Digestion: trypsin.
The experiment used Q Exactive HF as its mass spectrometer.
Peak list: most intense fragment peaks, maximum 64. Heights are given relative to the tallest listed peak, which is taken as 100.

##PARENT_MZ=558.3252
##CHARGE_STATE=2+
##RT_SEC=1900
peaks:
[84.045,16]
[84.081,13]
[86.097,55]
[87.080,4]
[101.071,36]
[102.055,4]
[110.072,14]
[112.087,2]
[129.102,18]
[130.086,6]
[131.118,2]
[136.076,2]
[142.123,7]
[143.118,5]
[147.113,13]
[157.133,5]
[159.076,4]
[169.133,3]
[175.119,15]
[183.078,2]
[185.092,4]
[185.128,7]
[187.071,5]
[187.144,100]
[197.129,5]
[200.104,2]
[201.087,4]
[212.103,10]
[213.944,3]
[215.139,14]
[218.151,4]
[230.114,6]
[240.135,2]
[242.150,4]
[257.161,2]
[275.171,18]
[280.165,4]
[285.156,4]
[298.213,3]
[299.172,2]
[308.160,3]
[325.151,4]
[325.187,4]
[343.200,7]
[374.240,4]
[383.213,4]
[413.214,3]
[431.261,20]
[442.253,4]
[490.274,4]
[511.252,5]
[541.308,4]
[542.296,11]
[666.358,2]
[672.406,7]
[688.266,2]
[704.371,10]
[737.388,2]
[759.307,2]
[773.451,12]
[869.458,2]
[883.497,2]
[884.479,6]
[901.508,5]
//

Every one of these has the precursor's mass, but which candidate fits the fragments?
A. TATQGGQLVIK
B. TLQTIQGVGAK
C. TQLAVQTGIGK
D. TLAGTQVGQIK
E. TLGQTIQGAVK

It's B: TLQTIQGVGAK. For the b and y ions, the match counts are 1 for A, 11 for B, 5 for C, 6 for D and 4 for E.

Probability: 0.99
Interpreted peaks:
84.045,imm Q-NH3
84.081,imm K-NH3
86.097,imm L/I
101.071,imm Q
129.102,y1-H2O
130.086,y1-NH3
147.113,y1
187.144,a2
197.129,b2-H2O
212.103,QT-H2O internal
215.139,b2
218.151,y2
230.114,QT internal
242.150,LQ internal
257.161,y3-H2O
275.171,y3
280.165,y6^2+
285.156,QGV internal
299.172,IQG internal
325.187,b3-H2O
343.200,b3
374.240,y4
431.261,y5
442.253,y9-H2O^2+
542.296,y6-NH3
672.406,y7
773.451,y8
883.497,y9-H2O
884.479,y9-NH3
901.508,y9